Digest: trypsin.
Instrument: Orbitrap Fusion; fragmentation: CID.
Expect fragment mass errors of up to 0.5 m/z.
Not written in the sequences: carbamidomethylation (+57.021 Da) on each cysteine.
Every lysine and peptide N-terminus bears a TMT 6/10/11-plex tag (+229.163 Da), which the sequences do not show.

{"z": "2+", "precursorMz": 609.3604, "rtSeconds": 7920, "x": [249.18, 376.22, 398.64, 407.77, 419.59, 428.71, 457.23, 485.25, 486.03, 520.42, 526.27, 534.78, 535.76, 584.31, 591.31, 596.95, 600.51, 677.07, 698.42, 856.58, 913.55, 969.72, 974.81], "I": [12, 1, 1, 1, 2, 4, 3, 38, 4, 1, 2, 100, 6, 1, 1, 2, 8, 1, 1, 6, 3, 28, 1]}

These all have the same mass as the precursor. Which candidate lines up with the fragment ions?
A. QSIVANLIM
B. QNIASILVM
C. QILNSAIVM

C, i.e. QILNSAIVM. Totals of matched b and y ions: 1 for A, 3 for B and 6 for C.

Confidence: confident
Ion assignments:
249.18 y2
600.51 prec-18^2
856.58 b6
969.72 b7